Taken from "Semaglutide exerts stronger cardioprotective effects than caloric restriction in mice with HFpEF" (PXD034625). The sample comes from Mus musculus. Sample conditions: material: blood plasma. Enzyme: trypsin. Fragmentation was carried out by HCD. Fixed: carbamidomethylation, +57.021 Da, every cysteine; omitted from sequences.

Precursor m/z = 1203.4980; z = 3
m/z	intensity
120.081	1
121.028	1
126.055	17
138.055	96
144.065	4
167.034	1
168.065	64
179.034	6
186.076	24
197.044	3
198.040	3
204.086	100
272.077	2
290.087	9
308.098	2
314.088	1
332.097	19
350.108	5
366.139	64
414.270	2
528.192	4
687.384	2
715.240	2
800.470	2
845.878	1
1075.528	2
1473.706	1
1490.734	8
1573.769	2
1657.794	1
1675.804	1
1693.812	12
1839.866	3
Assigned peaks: 414.270 (y4), 687.384 (y6 +CI), 800.470 (y7 +L), 1075.528 (y9 +CD), 138.055 (HexNAc fragment oxonium), 144.065 (HexNAc fragment oxonium), 168.065 (HexNAc-2H2O oxonium), 186.076 (HexNAc-H2O oxonium), 204.086 (HexNAc oxonium), 290.087 (NeuGc-H2O oxonium), 308.098 (NeuGc oxonium), 366.139 (HexHexNAc oxonium), 528.192 (Hex2HexNAc oxonium), 1490.734 (Y0), 1693.812 (Y1), 1839.866 (Y1+Fuc)
Leading candidate: N(HexNAc5Hex4Fuc1NeuGc1)STLCDLCIGPLK with an M+1 precursor
Match probability: 0.90
Modified residues: an N-glycan of composition HexNAc5Hex4Fuc1NeuGc1 on N1; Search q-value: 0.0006; Stretches of unproven order: N1-L4, C5-D6, C8-I9, G10-K13